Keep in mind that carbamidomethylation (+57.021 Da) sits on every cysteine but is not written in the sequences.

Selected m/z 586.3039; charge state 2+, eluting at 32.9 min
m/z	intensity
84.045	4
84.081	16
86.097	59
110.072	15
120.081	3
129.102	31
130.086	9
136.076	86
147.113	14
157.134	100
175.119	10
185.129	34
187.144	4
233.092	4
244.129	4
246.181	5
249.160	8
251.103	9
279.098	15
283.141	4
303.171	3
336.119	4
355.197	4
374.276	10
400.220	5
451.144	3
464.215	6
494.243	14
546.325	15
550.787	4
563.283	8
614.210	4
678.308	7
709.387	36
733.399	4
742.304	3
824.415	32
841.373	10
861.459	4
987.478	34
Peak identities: {"imm. K-NH3": 84.081, "imm. L/I": 86.097, "y(1)-H2O": 129.102, "y(1)-NH3": 130.086, "imm. Y": 136.076, "y(1)": 147.113, "a(2)": 157.134, "b(2)": 185.129, "DK internal": 244.129, "y(2)": 246.181, "YD-CO internal": 251.103, "YD internal": 279.098, "DYG internal": 336.119, "y(6)++": 355.197, "y(3)": 374.276, "GDKV internal": 400.220, "DYGD internal": 451.144, "YGDK internal": 464.215, "y(8)++": 494.243, "y(5)": 546.325, "y(9)++": 550.787, "y(6)": 709.387, "y(7)": 824.415, "y(8)": 987.478}
ID: ALYDYGDKVK
Posterior probability: 99%
Modifications: none | Formula: C54H82N12O17 | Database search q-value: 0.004 | Peptide ends: one end was not made by the enzyme

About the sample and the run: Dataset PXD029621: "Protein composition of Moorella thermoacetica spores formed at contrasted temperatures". The biological source of the sample is Moorella thermoacetica ATCC 39073. Experimental condition: strain: ATCC 39073; material: spores; treatment: sporulation at 55 °C; medium: meat liver agar; extract: total spore protein extract. The peptides result from digestion with trypsin. Mass spectrometer Exactive Plus, fragmentation HCD.